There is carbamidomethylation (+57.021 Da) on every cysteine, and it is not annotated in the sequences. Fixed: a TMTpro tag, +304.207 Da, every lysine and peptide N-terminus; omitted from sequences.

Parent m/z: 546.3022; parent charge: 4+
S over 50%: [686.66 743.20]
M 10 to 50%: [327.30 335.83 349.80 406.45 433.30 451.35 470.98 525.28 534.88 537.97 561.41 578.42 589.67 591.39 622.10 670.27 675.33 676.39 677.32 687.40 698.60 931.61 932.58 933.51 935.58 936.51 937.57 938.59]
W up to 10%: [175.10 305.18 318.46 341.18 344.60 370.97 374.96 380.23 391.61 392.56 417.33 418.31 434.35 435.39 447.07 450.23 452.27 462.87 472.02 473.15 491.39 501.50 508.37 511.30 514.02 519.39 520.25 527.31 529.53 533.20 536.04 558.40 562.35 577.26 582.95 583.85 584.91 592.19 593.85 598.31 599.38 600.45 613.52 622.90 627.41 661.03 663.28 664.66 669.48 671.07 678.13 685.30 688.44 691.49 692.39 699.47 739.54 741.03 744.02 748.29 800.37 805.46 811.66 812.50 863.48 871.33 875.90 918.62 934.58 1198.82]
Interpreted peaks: [(175.10, "y1"), (349.80, "b3^2"), (406.45, "b4^2"), (417.33, "y3"), (433.30, "b1"), (434.35, "b1 isotope"), (470.98, "b5^2"), (501.50, "y8^2"), (534.88, "b6^2"), (561.41, "b2"), (562.35, "b2 isotope"), (589.67, "b12^3"), (591.39, "b7^2"), (622.10, "y10^2"), (686.66, "y11^2"), (698.60, "b3"), (699.47, "b3 isotope"), (743.20, "y12^2")]
Putative peptide: QQHIEQLLAERDLER
Est. probability: 99%
Molecular formula: C87[13C]7H157N27[15N]2O30; Calculated mass: 2181.1827 Da; Share of listed intensity explained: 40%; Neutral mass: 2181.180 Da; Order taken from the database: L8-D12, L13-E14

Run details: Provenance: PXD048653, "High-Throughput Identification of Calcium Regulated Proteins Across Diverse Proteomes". Sample organism: Homo sapiens. The sample: strain: HEK293T; material: cell lysate, soluble fraction after heating; treatment: thermal gradient 42-62 °C (PISA); fraction: 2. Protease used: trypsin. How were the spectra acquired? On Orbitrap Eclipse, using CID. Low-resolution MS/MS; allow 0.5 m/z on fragment masses.